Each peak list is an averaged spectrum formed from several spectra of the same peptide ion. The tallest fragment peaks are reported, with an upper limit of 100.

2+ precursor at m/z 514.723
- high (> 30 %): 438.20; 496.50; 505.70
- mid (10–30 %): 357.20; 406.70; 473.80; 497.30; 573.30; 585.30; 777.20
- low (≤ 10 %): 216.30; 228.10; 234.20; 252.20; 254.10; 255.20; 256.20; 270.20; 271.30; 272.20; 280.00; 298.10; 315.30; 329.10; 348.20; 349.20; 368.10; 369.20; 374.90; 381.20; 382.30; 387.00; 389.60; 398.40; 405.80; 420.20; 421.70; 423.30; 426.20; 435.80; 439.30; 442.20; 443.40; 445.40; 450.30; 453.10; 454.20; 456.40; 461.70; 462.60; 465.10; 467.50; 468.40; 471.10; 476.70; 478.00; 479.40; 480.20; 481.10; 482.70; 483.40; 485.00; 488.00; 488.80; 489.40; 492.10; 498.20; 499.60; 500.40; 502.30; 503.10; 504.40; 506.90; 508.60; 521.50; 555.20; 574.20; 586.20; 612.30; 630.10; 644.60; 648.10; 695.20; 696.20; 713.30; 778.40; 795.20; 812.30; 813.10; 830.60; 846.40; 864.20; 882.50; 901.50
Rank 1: ESVQM[+15.9949]GM[+15.9949]SK
How sure: 0.99
Molecular formula: C39H69N11O17S2; Monoisotopic mass: 1027.4314 Da; Protein match: rRNA-processing protein utp23 (utp23, O74862); Location: 164-172; Species: Schizosaccharomyces pombe; Residues whose order the peaks leave open: E1-S2, S8-K9
Fragment matches: 234.20 -> y2, 381.20 -> y3, 438.20 -> y4, 585.30 -> y5, 713.30 -> y6, 357.20 -> y6^2, 812.30 -> y7, 406.70 -> y7^2, 696.20 -> y6-NH3, 298.10 -> b3-H2O, 426.20 -> b4-H2O, 573.30 -> b5-H2O, 777.20 -> b7-H2O, 505.70 -> p-H2O^2, 439.30 -> y4 13C, 586.20 -> y5 13C

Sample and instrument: Sample source (organism): Schizosaccharomyces pombe. Ion dissociation was performed by CID. Fragment m/z values are accurate only to about 0.5.